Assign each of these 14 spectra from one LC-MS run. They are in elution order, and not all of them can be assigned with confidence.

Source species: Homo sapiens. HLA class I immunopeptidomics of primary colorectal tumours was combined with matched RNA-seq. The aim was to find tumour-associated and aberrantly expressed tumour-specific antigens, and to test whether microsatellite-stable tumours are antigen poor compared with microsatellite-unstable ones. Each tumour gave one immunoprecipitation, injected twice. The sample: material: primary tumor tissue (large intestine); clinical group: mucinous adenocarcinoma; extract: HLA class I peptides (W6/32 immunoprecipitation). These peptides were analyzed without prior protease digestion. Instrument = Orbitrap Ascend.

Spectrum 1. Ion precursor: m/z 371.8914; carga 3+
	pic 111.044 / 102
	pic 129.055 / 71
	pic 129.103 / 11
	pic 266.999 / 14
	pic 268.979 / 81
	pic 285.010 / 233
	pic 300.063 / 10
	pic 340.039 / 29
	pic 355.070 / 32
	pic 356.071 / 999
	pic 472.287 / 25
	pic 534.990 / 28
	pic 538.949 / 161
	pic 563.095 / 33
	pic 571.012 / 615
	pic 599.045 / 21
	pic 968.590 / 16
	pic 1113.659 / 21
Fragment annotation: none
Possible sequences: unidentified

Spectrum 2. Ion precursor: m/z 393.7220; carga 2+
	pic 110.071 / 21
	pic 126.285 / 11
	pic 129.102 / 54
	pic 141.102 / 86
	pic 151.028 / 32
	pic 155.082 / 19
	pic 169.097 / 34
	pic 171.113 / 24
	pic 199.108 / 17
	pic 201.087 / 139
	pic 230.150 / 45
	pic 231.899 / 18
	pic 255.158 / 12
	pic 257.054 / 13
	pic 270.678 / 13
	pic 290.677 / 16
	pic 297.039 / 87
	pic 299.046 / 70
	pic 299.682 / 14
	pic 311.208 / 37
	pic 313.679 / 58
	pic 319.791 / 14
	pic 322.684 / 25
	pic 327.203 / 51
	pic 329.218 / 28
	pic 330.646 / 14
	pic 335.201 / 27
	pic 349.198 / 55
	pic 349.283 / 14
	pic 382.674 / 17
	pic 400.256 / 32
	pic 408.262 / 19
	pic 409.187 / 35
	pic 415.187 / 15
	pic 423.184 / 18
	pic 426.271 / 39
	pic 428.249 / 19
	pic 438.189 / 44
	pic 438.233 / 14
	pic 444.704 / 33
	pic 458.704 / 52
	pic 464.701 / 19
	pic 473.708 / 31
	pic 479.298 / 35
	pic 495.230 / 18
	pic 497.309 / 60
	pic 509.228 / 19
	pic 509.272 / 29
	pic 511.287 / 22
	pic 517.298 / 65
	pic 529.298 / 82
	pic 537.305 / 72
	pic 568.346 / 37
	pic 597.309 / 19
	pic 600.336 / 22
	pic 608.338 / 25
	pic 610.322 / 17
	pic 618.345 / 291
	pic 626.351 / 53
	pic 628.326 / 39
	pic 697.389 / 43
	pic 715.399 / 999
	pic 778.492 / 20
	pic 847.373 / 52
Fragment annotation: {"y5": 517.30, "y6 +T": 618.35, "y7 +P": 715.40, "b2 +AP": 169.10, "b5 +TKV": 497.31, "b6 +A": 568.35, "b7 +E": 697.39, "b7^2": 349.20, "y2-H2O": 201.09, "y6-H2O": 600.34, "b5-H2O": 479.30, "a2": 141.10, "internal-VA": 171.11, "internal-PT": 199.11, "internal-TK": 230.15, "internal-TKV-H2O": 311.21, "internal-PTK": 327.20, "internal-TKV": 329.22, "internal-TKVA": 400.26, "internal-PTKV": 426.27, "internal-KVAE": 428.25, "internal-PTKVAE": 626.35}
Possible sequences:
- APTKVAEA [0.95]
Modified residues: none
Calculated mass: 785.4283 Da
Error: +1.4 ppm
Matched intensity: 64%
Cleavages seen: 6 of 7

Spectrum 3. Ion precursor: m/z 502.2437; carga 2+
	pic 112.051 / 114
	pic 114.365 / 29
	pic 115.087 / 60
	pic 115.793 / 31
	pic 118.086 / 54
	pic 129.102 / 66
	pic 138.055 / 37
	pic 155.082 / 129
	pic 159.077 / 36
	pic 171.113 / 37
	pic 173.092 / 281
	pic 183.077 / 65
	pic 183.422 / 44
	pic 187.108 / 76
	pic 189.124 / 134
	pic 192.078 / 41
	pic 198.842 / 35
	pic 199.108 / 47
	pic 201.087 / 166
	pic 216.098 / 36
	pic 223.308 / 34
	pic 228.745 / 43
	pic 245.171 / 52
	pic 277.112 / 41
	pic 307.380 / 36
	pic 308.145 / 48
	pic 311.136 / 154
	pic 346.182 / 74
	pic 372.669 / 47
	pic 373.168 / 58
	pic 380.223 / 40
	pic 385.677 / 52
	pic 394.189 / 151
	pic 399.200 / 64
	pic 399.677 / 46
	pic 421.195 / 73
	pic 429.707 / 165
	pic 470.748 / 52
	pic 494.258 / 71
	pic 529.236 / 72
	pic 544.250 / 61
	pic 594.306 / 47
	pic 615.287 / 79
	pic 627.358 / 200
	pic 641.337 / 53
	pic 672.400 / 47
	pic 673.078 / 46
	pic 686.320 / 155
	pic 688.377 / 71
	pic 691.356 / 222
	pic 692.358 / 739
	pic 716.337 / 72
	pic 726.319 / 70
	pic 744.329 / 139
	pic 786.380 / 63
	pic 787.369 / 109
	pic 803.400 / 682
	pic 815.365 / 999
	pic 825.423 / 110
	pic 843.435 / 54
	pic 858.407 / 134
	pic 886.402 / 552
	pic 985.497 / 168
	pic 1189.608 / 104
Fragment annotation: {"y1 +V": 118.09, "y2 +A": 189.12, "y7": 688.38, "y8 +D": 803.40, "b2 +AE": 201.09, "b5 +DGR": 529.24, "b7 +SQ": 744.33, "b7^2": 372.67, "b8 +A": 815.37, "b9 +A": 886.40, "y2-H2O": 171.11, "y8-NH3": 786.38, "b2-H2O": 183.08, "b7-H2O": 726.32, "b8-NH3^2": 399.68, "a2": 173.09, "a7": 716.34, "a8": 787.37, "a9": 858.41, "internal-SQ": 216.10}
Possible sequences:
- AEDGRSQAAV [0.95]
Modified residues: none
Calculated mass: 1002.4730 Da
Error: -0.2 ppm
Matched intensity: 49%
Cleavages seen: 6 of 9

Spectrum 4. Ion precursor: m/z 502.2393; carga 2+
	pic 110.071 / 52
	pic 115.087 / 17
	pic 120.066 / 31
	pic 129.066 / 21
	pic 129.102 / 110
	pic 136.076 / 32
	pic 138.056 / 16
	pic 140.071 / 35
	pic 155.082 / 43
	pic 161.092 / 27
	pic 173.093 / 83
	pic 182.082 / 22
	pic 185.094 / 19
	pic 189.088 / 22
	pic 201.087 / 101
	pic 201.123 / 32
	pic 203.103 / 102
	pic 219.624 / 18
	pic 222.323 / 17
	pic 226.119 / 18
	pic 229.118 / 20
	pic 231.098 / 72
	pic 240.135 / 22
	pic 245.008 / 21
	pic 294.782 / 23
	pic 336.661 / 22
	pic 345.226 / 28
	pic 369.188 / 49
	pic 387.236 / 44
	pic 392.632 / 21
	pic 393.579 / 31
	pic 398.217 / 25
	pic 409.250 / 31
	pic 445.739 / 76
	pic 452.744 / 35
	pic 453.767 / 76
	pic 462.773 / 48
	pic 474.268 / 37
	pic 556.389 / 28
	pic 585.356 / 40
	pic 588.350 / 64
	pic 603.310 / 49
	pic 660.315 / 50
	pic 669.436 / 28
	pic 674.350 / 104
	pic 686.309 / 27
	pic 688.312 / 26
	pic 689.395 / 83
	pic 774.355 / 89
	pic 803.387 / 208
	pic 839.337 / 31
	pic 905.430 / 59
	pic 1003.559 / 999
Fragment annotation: {"y3 +ARV": 345.23, "y4 +E": 474.27, "y5 +E": 603.31, "y6 +A": 674.35, "y7 +E": 803.39, "b2 +AE": 201.09, "a2": 173.09}
Possible sequences:
- AEEAEEARV [0.98]
Modified residues: none
Calculated mass: 1002.4618 Da
Error: +2.2 ppm
Matched intensity: 18%
Cleavages seen: 5 of 8

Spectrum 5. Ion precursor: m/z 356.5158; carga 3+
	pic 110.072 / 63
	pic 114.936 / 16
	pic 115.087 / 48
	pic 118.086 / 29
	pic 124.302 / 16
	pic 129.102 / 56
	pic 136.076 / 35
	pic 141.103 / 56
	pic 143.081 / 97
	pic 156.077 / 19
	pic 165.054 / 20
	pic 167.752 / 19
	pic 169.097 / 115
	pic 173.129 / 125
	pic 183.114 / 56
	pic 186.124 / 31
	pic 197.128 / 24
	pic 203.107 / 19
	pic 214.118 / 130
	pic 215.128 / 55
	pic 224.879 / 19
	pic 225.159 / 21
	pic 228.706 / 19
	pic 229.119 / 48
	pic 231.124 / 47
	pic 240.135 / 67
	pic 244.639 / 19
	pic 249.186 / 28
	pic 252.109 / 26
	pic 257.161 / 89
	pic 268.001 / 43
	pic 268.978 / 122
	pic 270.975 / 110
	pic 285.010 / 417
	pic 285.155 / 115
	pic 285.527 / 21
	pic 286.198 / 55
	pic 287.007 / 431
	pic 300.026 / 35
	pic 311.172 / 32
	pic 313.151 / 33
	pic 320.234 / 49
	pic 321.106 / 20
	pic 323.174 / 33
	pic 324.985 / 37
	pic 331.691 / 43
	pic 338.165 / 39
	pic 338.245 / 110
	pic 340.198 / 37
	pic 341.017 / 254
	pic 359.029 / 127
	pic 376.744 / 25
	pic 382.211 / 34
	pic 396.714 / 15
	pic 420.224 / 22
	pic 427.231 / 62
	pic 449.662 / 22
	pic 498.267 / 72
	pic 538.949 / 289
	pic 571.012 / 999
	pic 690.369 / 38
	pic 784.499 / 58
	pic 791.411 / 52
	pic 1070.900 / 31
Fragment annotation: none
Possible sequences: no reliable match

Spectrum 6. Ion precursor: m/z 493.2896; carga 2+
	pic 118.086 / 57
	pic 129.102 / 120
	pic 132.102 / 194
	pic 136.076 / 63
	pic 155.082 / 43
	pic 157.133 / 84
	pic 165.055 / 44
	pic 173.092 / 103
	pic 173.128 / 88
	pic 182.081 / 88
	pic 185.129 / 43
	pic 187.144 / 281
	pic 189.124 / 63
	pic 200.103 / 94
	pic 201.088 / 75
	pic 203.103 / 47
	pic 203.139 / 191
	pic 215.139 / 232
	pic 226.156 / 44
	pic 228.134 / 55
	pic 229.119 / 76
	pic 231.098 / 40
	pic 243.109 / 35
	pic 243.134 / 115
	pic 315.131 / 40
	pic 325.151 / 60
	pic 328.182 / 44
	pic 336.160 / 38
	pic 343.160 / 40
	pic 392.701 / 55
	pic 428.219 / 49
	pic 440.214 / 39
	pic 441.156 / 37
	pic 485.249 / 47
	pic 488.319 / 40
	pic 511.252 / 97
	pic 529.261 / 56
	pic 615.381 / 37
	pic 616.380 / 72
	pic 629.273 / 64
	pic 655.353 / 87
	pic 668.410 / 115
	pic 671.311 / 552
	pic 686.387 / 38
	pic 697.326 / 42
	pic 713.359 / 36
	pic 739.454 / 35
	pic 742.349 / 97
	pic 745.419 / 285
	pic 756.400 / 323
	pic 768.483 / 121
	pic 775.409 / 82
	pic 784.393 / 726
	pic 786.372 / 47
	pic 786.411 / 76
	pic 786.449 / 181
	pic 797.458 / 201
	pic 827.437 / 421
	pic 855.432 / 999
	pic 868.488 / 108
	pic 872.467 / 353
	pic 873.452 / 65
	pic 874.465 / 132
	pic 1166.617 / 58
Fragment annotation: none
Possible sequences: no peptide assigned
A peptide near this m/z would explain some peaks: AEQRGELAL [z=2] - y1 132.10, b2 201.09, y2 203.14, b4 485.25, b6 671.31, b7 784.39, y7 786.45, b8 855.43

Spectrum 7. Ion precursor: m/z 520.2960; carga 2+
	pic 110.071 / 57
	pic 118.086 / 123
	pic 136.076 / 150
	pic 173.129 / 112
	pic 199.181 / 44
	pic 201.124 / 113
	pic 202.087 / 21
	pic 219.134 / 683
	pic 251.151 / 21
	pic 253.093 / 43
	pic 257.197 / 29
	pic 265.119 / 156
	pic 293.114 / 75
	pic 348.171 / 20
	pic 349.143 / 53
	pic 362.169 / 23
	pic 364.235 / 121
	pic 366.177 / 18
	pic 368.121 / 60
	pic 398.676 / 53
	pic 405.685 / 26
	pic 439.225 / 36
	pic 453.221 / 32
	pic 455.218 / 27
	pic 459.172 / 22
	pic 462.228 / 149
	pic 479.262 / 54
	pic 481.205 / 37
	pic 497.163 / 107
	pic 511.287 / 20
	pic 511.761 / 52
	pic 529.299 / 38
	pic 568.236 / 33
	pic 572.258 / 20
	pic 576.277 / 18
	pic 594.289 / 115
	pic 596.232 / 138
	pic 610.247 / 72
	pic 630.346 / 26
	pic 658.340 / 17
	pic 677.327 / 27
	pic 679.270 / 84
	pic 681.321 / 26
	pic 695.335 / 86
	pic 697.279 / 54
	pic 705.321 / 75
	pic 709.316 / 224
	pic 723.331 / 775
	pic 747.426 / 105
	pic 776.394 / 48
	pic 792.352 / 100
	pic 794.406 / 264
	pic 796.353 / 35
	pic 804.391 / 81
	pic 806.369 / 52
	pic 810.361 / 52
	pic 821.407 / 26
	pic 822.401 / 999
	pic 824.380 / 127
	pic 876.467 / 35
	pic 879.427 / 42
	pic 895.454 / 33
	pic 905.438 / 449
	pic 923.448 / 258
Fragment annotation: none
Possible sequences: no confident match
A peptide near this m/z would explain some peaks: ILHDDEVTV [z=2] - y1 118.09, y2 219.13, b3 364.24, b4 479.26, b5 594.29, b6 723.33, b7 822.40, b8 923.45

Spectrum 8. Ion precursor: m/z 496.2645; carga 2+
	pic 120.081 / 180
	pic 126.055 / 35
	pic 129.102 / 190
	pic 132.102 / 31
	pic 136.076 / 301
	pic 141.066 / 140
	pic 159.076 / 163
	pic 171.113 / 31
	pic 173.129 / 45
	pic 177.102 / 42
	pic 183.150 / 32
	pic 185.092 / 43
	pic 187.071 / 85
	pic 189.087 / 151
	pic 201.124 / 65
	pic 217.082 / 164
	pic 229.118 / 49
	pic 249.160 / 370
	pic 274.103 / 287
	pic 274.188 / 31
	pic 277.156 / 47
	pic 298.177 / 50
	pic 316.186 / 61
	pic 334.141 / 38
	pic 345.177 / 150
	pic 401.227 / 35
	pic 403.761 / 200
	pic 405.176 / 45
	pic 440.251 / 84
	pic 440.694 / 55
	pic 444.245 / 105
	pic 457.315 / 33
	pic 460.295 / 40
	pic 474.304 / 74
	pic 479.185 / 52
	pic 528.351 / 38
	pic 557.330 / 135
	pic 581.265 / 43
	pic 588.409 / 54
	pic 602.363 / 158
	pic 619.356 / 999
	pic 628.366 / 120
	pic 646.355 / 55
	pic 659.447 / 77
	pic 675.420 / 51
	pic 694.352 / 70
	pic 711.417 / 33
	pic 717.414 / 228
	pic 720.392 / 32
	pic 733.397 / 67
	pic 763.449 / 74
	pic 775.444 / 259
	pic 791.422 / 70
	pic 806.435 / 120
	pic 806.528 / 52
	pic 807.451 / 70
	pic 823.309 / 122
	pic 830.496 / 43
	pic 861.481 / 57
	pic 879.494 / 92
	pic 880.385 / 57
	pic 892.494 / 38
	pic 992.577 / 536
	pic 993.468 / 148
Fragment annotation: {"y5": 619.36, "y7 +GV": 775.44, "b2 +SE": 217.08, "b3 +G": 274.10, "y2-H2O": 201.12, "a2": 189.09, "internal-PFR": 401.23, "imm F": 120.08}
Possible sequences:
- SEGVPFRTV [0.45]
Likely also present: GEFAKLSKI [z=2] - y1 132.10, b2 187.07, b3 334.14, b4 405.18, y5 588.41, b6 646.36, y6 659.45, b8 861.48

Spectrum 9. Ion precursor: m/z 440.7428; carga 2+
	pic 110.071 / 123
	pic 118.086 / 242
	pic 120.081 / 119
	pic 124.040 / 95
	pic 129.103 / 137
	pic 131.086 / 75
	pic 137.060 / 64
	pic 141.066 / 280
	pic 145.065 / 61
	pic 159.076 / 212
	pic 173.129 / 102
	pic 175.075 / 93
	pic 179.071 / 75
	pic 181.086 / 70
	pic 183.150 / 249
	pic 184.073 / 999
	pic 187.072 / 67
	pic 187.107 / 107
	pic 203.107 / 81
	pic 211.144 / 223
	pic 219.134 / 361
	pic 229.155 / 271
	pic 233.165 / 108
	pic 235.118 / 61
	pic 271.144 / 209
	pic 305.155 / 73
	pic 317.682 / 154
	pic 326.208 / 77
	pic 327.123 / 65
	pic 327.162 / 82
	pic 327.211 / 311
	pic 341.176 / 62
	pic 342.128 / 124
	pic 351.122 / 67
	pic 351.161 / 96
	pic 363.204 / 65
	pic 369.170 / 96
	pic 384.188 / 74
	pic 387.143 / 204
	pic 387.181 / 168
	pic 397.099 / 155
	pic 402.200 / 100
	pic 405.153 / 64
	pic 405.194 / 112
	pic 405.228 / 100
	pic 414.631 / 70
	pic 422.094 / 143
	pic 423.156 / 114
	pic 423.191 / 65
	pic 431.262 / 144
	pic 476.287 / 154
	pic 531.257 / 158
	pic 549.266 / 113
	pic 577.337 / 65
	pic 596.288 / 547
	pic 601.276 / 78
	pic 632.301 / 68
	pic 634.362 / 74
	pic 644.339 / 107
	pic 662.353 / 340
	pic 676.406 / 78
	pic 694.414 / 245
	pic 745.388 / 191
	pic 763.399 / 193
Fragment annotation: {"y1 +V": 118.09, "y2 +T": 219.13, "y6": 694.41, "b2 +GE": 187.07, "b4 +SK": 402.20, "b5 +F": 549.27, "b6 +I": 662.35, "b7 +T": 763.40, "y6-H2O": 676.41, "b4-H2O": 384.19, "b5-H2O": 531.26, "b6-H2O": 644.34, "b7-H2O": 745.39, "a2": 159.08, "internal-SKF": 363.20, "internal-SKFI": 476.29, "imm F": 120.08}
Possible sequences:
- GESKFITV [0.85]
Modified residues: none
Calculated mass: 879.4702 Da
Error: +1.0 ppm
Matched intensity: 29%
Cleavages seen: 5 of 7

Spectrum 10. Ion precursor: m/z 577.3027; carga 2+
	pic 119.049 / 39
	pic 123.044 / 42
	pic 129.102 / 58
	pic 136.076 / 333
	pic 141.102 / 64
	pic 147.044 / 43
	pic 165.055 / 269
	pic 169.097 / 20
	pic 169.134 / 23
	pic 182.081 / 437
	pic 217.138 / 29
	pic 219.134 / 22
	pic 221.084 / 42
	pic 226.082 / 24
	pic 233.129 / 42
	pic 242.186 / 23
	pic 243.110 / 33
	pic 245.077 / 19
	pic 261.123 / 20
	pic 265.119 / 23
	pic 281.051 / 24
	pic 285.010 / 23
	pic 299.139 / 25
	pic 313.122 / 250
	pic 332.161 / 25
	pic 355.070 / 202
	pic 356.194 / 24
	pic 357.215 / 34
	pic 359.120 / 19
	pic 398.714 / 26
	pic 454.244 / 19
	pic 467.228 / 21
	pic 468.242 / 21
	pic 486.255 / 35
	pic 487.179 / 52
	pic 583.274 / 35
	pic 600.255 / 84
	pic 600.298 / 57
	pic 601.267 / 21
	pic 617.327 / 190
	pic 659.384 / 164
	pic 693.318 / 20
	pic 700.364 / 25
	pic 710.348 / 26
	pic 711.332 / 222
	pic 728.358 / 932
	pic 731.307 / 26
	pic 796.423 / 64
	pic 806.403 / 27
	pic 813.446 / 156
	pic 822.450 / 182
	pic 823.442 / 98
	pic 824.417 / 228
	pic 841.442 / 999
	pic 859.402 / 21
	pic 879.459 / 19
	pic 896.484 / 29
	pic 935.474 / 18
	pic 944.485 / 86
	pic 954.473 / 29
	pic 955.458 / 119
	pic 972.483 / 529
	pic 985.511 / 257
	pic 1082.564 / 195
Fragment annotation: {"y2 +TV": 219.13, "y6": 659.38, "y7 +Y": 822.45, "y8 +Y": 985.51, "y9 +P": 1082.56, "b2 +AP": 169.10, "b3 +Y": 332.16, "b8": 935.47, "b8^2": 468.24, "a2": 141.10, "imm Y": 136.08}
Possible sequences:
- APYYGNRITV [0.80]
Likely also present: KIDENQLMY [z=2] - y1 182.08, b2 242.19, y2 313.12, b3 357.22, b4 486.26, b5 600.30, b6 728.36, b7 841.44, b8 972.48

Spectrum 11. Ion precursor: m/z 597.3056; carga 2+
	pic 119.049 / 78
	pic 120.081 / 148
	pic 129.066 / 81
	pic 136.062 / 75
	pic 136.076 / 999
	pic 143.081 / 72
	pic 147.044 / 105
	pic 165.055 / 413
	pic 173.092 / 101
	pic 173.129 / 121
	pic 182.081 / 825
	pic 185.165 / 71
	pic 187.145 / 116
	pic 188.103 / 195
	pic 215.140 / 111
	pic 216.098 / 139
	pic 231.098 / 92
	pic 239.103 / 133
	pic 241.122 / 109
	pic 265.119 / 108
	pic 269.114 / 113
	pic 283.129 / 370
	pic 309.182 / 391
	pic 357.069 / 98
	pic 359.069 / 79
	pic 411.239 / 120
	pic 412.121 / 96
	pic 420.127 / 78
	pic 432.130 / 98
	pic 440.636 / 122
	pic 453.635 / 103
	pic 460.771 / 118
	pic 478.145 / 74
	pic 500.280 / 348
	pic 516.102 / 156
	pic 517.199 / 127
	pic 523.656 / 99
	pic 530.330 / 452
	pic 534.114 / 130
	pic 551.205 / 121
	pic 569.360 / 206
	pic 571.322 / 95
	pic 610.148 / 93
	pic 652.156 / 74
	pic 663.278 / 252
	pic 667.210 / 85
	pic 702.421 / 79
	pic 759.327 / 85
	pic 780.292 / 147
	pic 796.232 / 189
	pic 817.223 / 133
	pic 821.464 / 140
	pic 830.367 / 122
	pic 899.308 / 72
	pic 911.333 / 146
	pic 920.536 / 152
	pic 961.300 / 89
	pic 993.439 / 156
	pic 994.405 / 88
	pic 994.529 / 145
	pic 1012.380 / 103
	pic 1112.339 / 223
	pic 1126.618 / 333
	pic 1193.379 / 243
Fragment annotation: none
Possible sequences: not identified

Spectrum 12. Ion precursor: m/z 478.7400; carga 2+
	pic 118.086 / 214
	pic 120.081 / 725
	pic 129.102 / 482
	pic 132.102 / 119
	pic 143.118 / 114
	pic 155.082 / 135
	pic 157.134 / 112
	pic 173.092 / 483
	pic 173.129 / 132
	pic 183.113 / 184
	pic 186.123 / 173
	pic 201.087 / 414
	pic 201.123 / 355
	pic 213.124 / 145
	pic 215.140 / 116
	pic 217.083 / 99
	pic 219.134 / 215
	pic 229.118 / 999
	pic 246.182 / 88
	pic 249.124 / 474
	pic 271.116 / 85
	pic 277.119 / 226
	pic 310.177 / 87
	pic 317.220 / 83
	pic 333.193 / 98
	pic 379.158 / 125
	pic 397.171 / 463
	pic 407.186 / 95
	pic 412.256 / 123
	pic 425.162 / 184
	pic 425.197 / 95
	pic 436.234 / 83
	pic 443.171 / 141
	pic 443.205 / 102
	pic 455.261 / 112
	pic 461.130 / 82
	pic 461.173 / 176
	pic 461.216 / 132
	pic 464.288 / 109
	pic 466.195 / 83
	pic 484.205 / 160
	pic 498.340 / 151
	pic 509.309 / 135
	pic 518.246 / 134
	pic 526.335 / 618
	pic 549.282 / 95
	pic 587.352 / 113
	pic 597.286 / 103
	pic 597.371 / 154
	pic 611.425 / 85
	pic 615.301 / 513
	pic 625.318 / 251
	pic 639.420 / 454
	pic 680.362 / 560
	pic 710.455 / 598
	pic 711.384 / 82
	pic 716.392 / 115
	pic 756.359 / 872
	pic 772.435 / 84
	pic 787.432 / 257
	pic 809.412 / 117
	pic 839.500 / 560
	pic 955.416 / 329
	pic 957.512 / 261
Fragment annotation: {"y1 +I": 132.10, "y3 +GK": 317.22, "y4 +F": 464.29, "y6 +SE": 680.36, "y7 +E": 809.41, "b2 +FE": 277.12, "a2": 249.12, "imm F": 120.08}
Possible sequences:
- FESEFGKI [0.80]

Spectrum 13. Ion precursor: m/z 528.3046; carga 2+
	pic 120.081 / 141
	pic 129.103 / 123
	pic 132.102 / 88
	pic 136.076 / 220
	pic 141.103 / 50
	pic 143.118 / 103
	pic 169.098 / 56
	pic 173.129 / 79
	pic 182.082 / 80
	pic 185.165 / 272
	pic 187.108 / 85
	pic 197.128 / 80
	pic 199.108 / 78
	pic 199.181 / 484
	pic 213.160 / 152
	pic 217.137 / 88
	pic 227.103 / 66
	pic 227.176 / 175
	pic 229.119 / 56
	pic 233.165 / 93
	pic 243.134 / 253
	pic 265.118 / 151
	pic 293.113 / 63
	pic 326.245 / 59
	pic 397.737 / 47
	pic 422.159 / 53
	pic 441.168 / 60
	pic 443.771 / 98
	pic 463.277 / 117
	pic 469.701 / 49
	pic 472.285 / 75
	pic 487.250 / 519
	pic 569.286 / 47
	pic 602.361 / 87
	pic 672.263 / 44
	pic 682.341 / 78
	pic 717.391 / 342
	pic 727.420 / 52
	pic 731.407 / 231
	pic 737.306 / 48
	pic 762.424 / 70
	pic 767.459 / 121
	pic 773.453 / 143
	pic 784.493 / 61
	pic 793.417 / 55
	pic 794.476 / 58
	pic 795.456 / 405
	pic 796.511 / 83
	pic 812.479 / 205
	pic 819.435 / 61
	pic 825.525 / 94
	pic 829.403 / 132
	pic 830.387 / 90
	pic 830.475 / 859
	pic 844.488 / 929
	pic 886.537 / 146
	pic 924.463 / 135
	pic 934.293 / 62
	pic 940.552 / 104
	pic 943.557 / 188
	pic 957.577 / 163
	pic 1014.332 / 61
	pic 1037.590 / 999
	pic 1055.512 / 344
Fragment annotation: none
Possible sequences: unassigned

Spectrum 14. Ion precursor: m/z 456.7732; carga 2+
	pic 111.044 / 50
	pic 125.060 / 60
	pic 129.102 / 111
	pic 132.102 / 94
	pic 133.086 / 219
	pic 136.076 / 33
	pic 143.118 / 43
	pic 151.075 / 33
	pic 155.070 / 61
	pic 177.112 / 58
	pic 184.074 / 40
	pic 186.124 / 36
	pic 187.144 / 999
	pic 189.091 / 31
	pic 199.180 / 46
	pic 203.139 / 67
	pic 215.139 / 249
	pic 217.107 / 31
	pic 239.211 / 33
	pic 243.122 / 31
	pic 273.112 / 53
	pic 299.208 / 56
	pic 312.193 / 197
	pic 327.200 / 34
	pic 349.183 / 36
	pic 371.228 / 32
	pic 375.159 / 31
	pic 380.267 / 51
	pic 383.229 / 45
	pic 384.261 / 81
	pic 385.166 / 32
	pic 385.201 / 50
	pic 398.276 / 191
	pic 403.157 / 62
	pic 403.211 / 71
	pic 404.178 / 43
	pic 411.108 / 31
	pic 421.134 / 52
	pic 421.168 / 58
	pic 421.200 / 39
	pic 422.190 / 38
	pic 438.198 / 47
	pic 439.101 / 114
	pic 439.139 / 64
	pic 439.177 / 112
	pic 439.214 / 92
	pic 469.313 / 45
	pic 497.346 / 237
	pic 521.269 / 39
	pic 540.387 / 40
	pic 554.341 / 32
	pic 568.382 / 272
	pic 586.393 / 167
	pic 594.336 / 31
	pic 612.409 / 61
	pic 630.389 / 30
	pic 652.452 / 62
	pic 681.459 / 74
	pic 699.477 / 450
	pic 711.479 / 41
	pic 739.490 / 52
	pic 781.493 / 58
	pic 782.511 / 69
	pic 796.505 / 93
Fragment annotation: none
Possible sequences: no peptide assigned